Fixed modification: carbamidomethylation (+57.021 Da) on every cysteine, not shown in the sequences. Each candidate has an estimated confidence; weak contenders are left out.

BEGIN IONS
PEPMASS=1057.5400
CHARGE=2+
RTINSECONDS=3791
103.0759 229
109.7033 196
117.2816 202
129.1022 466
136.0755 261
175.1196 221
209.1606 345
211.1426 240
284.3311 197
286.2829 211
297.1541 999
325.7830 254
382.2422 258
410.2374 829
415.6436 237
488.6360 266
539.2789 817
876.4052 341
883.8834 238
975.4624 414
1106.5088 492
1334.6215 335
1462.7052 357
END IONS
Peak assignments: 297.1541 b3, 410.2374 b4, 539.2789 b5, 1106.5088 y10, 975.4624 y9, 1462.7052 y13, 876.4052 y8, 1334.6215 y12, 382.2422 a4, 175.1196 y1
Candidate: [+26.0157]-VGNIEIKDLMVGDEASELR 0.90
PTMs: an acetaldehyde adduct on the N-terminus
Precursor error: -3.3 ppm
Bond coverage: 9 of 18
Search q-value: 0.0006
From protein: Actin-related protein 2 (ACTR2, P61160)
Position in protein: 47-65
Organism: Homo sapiens

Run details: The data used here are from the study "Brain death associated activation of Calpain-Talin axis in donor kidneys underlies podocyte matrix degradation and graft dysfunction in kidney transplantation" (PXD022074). The sample under study is from Homo sapiens. Experimental condition: run type: fraction series; material: kidney cortex biopsy, pooled; fraction: gel slice 15. Digest: trypsin. MS used: Q Exactive HF.